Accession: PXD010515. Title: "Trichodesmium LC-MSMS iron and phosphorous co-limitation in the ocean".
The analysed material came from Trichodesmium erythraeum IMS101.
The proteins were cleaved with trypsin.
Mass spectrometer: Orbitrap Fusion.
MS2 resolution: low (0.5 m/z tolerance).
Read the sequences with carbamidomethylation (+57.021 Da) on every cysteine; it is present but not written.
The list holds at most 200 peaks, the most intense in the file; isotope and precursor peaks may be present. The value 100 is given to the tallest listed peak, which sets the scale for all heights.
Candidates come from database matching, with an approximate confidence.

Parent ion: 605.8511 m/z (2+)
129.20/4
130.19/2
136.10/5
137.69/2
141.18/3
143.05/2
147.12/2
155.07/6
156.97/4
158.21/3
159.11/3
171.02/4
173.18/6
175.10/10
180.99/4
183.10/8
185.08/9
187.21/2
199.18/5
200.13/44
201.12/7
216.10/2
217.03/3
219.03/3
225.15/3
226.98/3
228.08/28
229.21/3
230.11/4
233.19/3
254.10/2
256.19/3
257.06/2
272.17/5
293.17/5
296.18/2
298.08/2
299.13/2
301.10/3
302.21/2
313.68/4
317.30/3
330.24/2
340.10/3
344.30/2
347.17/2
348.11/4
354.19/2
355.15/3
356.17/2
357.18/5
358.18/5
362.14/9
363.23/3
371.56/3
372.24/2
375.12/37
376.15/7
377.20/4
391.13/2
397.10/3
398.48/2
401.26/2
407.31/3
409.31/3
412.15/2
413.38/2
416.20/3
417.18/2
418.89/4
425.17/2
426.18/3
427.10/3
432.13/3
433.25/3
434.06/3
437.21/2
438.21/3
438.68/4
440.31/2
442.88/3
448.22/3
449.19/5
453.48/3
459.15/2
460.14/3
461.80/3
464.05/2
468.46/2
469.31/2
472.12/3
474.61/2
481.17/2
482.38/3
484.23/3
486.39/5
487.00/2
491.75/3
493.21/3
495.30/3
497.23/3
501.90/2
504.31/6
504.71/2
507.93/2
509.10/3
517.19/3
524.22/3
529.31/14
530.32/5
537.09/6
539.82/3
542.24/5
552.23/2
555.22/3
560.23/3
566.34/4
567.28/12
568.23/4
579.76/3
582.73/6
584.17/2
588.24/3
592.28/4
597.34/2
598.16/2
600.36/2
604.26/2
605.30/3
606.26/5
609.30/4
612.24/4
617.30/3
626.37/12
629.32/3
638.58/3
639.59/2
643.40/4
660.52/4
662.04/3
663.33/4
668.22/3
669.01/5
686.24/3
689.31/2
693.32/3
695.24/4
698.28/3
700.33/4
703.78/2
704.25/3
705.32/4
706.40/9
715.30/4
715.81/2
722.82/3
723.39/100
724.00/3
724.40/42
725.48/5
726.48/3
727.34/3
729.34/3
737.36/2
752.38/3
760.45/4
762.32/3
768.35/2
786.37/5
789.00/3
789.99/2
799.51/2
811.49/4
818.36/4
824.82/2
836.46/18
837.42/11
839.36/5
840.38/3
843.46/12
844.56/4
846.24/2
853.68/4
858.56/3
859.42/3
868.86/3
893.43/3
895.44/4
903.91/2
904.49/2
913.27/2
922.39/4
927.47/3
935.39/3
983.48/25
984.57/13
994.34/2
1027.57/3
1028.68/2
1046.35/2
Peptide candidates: {"NIFLPPPLSGR": "99%"}
Formula: C57H91N15O14
Precursor error: +0.5 ppm
Intensity explained: 37%
Bonds covered: 6 of 10
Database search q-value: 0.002
Protein's organism: Trichodesmium erythraeum
Neutral mass: 1209.688 Da
Ions assigned: 175.10: y1 +R; 529.31: y5; 626.37: y6 +P; 723.39: y7 +P; 362.14: y7^2; 836.46: y8 +L; 983.48: y9 +F; 228.08: b2 +NI; 375.12: b3 +F; 706.40: y7-NH3; 357.18: b3-H2O; 358.18: b3-NH3; 567.28: b5-H2O; 200.13: a2; 347.17: a3; 376.15: b3 iso1; 530.32: y5 iso1; 837.42: y8 iso1; 984.57: y9 iso1